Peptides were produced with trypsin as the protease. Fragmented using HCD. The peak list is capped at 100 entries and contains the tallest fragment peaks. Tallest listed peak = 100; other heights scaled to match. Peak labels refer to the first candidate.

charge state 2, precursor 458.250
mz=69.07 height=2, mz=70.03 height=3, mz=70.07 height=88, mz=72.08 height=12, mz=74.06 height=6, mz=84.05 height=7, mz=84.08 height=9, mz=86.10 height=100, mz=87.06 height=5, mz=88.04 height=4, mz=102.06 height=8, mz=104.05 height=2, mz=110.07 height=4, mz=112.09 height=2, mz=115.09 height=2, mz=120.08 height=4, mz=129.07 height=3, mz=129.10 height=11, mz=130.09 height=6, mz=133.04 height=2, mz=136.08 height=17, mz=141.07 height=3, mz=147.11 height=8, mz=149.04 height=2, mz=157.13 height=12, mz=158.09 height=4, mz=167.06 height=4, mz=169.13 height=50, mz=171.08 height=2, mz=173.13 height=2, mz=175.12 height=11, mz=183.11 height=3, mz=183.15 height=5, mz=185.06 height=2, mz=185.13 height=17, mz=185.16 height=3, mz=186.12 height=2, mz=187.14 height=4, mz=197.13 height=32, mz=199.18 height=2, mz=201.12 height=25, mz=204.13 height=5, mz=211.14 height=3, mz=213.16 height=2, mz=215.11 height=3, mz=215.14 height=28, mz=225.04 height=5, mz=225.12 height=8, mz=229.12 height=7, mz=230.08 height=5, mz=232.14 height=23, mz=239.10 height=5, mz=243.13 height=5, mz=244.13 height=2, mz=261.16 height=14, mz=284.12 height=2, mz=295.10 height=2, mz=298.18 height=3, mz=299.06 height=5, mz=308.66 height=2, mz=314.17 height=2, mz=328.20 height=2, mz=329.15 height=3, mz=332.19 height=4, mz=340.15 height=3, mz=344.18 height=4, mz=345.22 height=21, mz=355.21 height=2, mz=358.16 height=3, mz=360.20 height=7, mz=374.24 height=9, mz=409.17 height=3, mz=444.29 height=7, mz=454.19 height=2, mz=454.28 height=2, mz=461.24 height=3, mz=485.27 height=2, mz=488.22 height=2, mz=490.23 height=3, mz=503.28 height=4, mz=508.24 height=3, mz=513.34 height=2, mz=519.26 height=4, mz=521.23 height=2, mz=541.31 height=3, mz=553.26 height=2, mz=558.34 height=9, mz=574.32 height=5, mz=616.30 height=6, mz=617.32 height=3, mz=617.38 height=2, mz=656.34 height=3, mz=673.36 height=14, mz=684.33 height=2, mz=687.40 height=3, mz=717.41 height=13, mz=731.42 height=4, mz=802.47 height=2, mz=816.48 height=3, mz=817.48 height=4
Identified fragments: y1 +R (175.12), y2 +G (232.14), y3 +L (345.22), y4 +V (444.29), y5 +N (558.34), y6 +D (673.36), b2 +EL (243.13), b3 +D (358.16), y1-17 (158.09), y2-17 (215.11), y3-17 (328.20), y5-17 (541.31), y6-17 (656.34), b2-18 (225.12), b3-18 (340.15), b4-18 (454.19), b5-18 (553.26), a1 (102.06), a2 (215.14), DNV internal (329.15), imm. V (72.08), imm. E-18 (84.05), imm. L/I (86.10), imm. N (87.06), imm. D (88.04), imm. R-17 (112.09)
Leading candidate: ELDNVLGR
ID confidence: 99%
Lower-ranked matches: none close
PTMs: none; Matched intensity: 37%; Observed mass: 914.485 Da; Order not shown by the fragments: E1-L2